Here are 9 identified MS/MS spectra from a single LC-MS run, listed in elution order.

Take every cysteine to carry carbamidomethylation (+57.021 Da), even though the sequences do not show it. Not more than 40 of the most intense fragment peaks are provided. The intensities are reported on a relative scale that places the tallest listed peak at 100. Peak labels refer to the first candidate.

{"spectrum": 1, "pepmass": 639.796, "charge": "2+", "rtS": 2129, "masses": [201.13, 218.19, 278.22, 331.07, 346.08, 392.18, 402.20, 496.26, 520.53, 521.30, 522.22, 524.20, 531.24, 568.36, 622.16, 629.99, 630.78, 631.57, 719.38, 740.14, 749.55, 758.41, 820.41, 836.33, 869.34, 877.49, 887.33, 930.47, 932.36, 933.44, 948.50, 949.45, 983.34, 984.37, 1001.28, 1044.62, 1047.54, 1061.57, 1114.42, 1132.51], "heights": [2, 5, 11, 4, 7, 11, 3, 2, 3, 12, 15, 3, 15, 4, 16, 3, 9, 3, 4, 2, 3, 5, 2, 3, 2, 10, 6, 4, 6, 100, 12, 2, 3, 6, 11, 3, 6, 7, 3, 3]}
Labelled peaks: 278.22 is y2 +PR[+6.0201], 392.18 is y3 +N, 521.30 is y4 +E, 749.55 is y6 +DI, 836.33 is y7 +S, 933.44 is y8 +P, 1061.57 is y9 +Q, 531.24 is y9²⁺, 218.19 is b2 +GC, 346.08 is b3 +Q, 758.41 is b7, 887.33 is b8 +E, 1001.28 is b9 +N, 1044.62 is y9-NH3, 522.22 is y9-H2O²⁺, 869.34 is b8-H2O, 983.34 is b9-H2O, 984.37 is b9-NH3, 630.78 is precursor-H2O²⁺
Potential peptides:
* GCQPSDIENPR[+6.0201], 99%
Modifications: a heavy SILAC label on R11
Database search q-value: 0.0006
Source protein: Integrin beta-1 (Itgb1, P09055)

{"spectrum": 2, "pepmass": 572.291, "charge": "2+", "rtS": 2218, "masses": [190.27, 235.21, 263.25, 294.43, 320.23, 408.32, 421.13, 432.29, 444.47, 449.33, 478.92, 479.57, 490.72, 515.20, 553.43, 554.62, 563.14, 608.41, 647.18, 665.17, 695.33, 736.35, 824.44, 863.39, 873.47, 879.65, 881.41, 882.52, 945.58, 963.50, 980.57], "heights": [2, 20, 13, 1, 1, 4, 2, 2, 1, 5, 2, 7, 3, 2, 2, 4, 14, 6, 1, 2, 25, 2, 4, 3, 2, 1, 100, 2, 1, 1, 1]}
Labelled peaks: 408.32 is y3 +NIR[+6.0201], 479.57 is y4 +A, 608.41 is y5 +E, 695.33 is y6 +S, 824.44 is y7 +E, 881.41 is y8 +G, 490.72 is y9²⁺ +V, 263.25 is b2 +YV, 449.33 is b4 +GE, 736.35 is b7 +SEA, 863.39 is y8-H2O, 235.21 is a2, 563.14 is precursor-H2O²⁺, 882.52 is y8 M+1
Potential peptides:
* YVGESEANIR[+6.0201], 99%
Modifications: a heavy SILAC label on R10
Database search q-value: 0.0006
Source protein: Vesicle-fusing ATPase (Nsf, P46460)

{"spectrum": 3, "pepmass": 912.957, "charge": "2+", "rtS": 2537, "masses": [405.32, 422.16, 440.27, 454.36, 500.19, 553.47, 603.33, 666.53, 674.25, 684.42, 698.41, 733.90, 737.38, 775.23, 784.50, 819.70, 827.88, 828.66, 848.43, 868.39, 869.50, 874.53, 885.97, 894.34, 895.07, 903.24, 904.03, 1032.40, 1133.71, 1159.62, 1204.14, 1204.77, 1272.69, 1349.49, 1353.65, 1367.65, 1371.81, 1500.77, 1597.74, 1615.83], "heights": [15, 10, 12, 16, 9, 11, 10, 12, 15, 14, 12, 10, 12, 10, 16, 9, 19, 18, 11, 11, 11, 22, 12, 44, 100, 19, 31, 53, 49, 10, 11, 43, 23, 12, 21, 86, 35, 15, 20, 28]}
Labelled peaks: 454.36 is y4, 553.47 is y5 +V, 666.53 is y6 +L, 737.38 is y7 +A, 874.53 is y8 +H, 1032.40 is y10 +GT, 1133.71 is y11 +T, 1204.77 is y12 +A, 1367.65 is y13 +Y, 684.42 is y13²⁺, 733.90 is y14²⁺ +V, 784.50 is y15²⁺ +T, 848.43 is y17²⁺ +GA, 1159.62 is b12, 1272.69 is b13 +L, 1371.81 is b14 +V, 1500.77 is b15 +E, 1615.83 is b16 +D, 440.27 is b5-H2O, 603.33 is b6-H2O, 674.25 is b7-H2O, 1353.65 is b14-H2O, 1597.74 is b16-H2O, 904.03 is precursor-H2O²⁺
Potential peptides:
* EGATVYATGTHALVEDGK[+6.0201], 99%
Modifications: a heavy SILAC label on K18
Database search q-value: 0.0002
Source protein: Pyrroline-5-carboxylate reductase 2 (Pycr2, Q922Q4)

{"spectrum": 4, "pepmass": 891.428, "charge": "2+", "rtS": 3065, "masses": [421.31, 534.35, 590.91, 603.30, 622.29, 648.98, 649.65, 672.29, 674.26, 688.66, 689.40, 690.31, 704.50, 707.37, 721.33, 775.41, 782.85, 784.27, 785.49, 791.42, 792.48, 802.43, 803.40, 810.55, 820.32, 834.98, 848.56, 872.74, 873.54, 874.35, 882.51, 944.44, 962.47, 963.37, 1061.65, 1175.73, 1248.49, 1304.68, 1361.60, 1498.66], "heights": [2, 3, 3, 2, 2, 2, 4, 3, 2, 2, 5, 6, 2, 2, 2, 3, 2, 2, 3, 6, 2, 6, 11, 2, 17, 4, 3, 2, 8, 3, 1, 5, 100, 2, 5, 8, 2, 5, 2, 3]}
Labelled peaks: 421.31 is y3 +HMK[+6.0201], 534.35 is y4 +I, 962.47 is y8, 1061.65 is y9 +V, 1175.73 is y10 +N, 1304.68 is y11 +E, 791.42 is y14²⁺ +GGY, 834.98 is y15²⁺ +S, 721.33 is b7, 820.32 is b8 +V, 1248.49 is b12, 1361.60 is b13 +I, 1498.66 is b14 +H, 848.56 is y7-NH3, 944.44 is y8-H2O, 802.43 is b8-H2O, 803.40 is b8-NH3, 963.37 is y8 M+1
Potential peptides:
* ISGGYENVPTDDIHMK[+6.0201], 99%
Modifications: a heavy SILAC label on K16
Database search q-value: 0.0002
Source protein: Procollagen-lysine,2-oxoglutarate 5-dioxygenase 2 (Plod2, Q9R0B9)

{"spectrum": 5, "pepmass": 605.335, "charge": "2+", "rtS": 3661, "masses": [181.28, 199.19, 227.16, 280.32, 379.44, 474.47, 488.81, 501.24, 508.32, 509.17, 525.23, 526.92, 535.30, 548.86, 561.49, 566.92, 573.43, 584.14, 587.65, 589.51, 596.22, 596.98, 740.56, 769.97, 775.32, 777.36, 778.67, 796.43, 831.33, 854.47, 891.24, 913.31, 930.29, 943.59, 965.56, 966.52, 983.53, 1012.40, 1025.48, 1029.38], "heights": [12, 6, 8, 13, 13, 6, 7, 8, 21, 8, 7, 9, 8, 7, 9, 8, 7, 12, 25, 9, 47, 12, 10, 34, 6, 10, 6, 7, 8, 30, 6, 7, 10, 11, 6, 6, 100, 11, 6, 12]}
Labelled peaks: 181.28 is y1 +R[+6.0201], 280.32 is y2 +V, 379.44 is y3 +V, 508.32 is y4 +E, 740.56 is y6 +MT, 854.47 is y7 +N, 983.53 is y8 +E, 548.86 is y9²⁺ +L, 227.16 is b2 +LL, 831.33 is b7, 930.29 is b8 +V, 1029.38 is b9 +V, 965.56 is y8-H2O, 966.52 is y8-NH3, 913.31 is b8-NH3, 1012.40 is b9-NH3, 199.19 is a2, 573.43 is a5, 596.22 is precursor-H2O²⁺, 509.17 is y4 M+1
Potential peptides:
* LLENMTEVVR[+6.0201], 99%
Modifications: a heavy SILAC label on R10
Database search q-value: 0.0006
Source protein: Pyridoxal-dependent decarboxylase domain-containing protein 1 (Pdxdc1, Q99K01)

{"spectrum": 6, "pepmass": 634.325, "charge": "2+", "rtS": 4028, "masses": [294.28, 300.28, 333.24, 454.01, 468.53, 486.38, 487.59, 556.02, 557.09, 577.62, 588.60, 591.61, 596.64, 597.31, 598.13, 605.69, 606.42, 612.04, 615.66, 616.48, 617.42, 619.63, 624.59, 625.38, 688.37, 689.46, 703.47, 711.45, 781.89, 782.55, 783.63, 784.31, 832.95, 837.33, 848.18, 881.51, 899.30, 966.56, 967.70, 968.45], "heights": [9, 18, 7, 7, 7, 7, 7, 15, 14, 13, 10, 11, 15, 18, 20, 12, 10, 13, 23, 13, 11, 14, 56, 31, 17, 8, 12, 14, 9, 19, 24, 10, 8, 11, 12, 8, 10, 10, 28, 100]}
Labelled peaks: 596.64 is y5, 711.45 is y6 +D, 782.55 is y7 +A, 968.45 is y8 +W, 300.28 is b2 +LW, 486.38 is b3 +W, 881.51 is b7-H2O
Potential peptides:
* LWWADQVSEK[+6.0201], 99%
Modifications: a heavy SILAC label on K10
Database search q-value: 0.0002
Source protein: Prolow-density lipoprotein receptor-related protein 1 (Lrp1, Q91ZX7)

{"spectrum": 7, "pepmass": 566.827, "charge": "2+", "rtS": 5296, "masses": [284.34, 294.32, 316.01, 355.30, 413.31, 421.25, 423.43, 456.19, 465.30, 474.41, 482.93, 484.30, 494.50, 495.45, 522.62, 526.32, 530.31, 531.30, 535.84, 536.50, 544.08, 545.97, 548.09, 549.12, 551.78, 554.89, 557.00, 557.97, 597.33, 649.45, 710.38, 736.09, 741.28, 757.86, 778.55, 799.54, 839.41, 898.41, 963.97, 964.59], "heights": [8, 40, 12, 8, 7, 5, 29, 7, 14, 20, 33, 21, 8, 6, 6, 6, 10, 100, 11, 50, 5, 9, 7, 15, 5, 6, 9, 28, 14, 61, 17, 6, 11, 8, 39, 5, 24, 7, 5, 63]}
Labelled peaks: 294.32 is y2 +LR[+6.0201], 423.43 is y3 +E, 536.50 is y4 +L, 649.45 is y5 +L, 778.55 is y6 +E, 964.59 is y7 +W, 482.93 is y7²⁺, 531.30 is y8²⁺ +P, 355.30 is b3 +APW, 484.30 is b4 +E, 597.33 is b5 +L, 710.38 is b6 +L, 839.41 is b7 +E, 557.97 is precursor-H2O²⁺
Potential peptides:
* APWELLELR[+6.0201], 99%
Modifications: a heavy SILAC label on R9
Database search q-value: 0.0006
Source protein: Tyrosine--tRNA ligase, cytoplasmic (Yars1, Q91WQ3)

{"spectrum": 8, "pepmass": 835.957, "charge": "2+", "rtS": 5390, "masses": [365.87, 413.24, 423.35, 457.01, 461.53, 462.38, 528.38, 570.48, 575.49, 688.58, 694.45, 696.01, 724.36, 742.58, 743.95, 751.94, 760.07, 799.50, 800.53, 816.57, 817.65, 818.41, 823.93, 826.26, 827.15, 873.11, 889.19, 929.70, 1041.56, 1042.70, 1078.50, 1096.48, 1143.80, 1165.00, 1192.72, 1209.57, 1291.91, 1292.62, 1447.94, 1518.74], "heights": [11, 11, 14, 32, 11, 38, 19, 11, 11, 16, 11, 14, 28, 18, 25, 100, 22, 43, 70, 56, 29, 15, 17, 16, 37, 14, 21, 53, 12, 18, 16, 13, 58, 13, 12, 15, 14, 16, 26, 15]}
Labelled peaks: 462.38 is y4, 575.49 is y5 +L, 688.58 is y6 +L, 816.57 is y7 +Q, 929.70 is y8 +I, 1042.70 is y9 +L, 1143.80 is y10 +T, 694.45 is y12²⁺ +ED, 751.94 is y13²⁺ +D, 800.53 is y14²⁺ +P, 413.24 is b4, 528.38 is b5 +D, 742.58 is b7 +TL, 1096.48 is b10 +IQL, 1209.57 is b11 +L, 1447.94 is b13 +TH, 1518.74 is b14 +A, 760.07 is b14²⁺, 724.36 is b7-H2O, 1078.50 is b10-H2O, 1192.72 is b11-NH3, 1292.62 is b12-H2O, 827.15 is precursor-H2O²⁺, 817.65 is y7 M+1
Potential peptides:
* APDEDTLIQLLTHAK[+6.0201], 99%
Modifications: a heavy SILAC label on K15
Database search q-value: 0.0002
Source protein: Peptidyl-tRNA hydrolase 2, mitochondrial (Ptrh2, Q8R2Y8)

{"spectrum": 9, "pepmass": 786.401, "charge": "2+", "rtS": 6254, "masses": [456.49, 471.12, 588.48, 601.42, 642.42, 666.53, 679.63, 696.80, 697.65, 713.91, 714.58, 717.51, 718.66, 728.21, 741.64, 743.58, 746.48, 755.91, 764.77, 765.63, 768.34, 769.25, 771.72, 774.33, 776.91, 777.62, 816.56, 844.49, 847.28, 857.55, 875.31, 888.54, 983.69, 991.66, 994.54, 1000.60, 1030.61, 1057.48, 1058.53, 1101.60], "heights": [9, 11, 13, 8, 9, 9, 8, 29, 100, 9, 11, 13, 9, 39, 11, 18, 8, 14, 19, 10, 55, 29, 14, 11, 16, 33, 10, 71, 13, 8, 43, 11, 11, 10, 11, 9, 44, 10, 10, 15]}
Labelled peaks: 456.49 is y4, 697.65 is y7 +PGS, 844.49 is y8 +F, 1030.61 is y9 +W, 1101.60 is y10 +A, 471.12 is b4, 728.21 is b6 +AW, 875.31 is b7 +F, 857.55 is b7-H2O, 777.62 is precursor-H2O²⁺
Potential peptides:
* LDLEAWFPGSGAFR[+6.0201], 90%
Modifications: a heavy SILAC label on R14
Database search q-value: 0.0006
Source protein: Serine--tRNA ligase, cytoplasmic (Sars1, P26638)

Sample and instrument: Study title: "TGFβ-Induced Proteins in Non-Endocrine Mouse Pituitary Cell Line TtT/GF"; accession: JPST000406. This one is from Mus musculus. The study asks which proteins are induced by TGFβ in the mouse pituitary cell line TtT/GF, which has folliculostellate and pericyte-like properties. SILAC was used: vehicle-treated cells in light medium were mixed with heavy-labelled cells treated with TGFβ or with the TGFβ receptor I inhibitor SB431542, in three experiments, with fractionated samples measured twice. The sample: strain: TtT/GF; material: cultured cells; silac mix: vehicle (light) and TGFβ (heavy); fraction: fraction 4. The sample was digested using trypsin. Data were collected on LTQ Orbitrap. MS2 resolution: low (0.5 m/z tolerance).